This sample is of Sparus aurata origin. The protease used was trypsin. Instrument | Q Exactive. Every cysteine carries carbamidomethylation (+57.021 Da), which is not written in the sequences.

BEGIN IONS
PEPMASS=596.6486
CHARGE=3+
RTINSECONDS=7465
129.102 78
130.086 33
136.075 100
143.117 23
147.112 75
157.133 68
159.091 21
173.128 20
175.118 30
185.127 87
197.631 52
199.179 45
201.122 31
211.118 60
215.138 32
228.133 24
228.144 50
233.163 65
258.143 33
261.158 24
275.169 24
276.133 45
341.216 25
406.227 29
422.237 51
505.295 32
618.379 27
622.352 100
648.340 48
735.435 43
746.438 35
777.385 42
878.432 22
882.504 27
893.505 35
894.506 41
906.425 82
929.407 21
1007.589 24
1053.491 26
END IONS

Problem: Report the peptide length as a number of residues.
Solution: Its length is 15 residues.

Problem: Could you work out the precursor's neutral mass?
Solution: From (m/z − 1.00728) × 3 we get 1786.924 Da.

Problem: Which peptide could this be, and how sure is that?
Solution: ARPPPEEEFISIFQK, 99%

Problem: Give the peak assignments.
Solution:
129.102: y(1)-18
130.086: y(1)-17
147.112: y(1)
173.128: IS-28 internal
201.122: IS internal
211.118: b(2)-17
228.144: b(2)
233.163: FI-28 internal
258.143: y(2)-17
261.158: FI internal
275.169: y(2)
276.133: FQ internal
422.237: y(3)
622.352: y(5)
648.340: b(6)
735.435: y(6)
777.385: b(7)
878.432: a(8)
882.504: y(7)
906.425: b(8)
1053.491: b(9)
Likely interfering peptide: LALFQIVTASK/2 at m/z 595.86, with b(2) 185.127, y(4) 406.227, y(5) 505.295, y(6) 618.379, y(7) 746.438, y(8) 893.505